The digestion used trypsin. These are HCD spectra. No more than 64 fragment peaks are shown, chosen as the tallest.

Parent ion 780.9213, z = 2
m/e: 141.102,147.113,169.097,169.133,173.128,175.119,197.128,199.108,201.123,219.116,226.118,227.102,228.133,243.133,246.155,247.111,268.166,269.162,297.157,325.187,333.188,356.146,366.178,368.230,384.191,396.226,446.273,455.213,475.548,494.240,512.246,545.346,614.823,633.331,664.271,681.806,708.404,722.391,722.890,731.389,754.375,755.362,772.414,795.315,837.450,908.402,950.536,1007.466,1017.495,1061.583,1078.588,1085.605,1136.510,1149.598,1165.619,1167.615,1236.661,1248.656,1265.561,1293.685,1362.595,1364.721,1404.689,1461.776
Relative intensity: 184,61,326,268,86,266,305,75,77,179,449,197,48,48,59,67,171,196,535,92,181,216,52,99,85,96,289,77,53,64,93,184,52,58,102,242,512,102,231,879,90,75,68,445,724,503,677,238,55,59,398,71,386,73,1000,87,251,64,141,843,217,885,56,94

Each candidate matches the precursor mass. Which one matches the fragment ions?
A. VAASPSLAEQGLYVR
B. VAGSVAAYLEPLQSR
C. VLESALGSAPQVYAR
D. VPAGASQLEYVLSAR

Selected: D, VPAGASQLEYVLSAR. Matched b and y ions stand at 3 for A, 4 for B, 5 for C and 19 for D.

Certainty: near certain, 99%
Matched peaks: 175.12: y1 | 246.16: y2 | 333.19: y3 | 446.27: y4 | 545.35: y5 | 708.40: y6 | 837.45: y7 | 950.54: y8 | 1078.59: y9 | 1165.62: y10 | 1236.66: y11 | 1293.69: y12 | 1364.72: y13 | 1461.78: y14 | 731.39: y14(2+) | 197.13: b2 | 268.17: b3 | 325.19: b4 | 396.23: b5 | 722.39: y14-H2O(2+) | 169.13: a2 | 368.23: a5 | 772.41: precursor-NH3(2+) | 141.10: internal PA-CO | 169.10: internal PA | 226.12: internal PAG | 243.13: internal LE | 297.16: internal PAGA | 384.19: internal PAGAS | 512.25: internal PAGASQ
Further peaks fit a co-eluting peptide: SLPEEVLMC(cam)DVDR/2 at m/z 781.86, with 201.12: b2 | 664.27: y5 | 795.32: y6 | 908.40: y7 | 1007.47: y8 | 1136.51: y9 | 1362.60: y11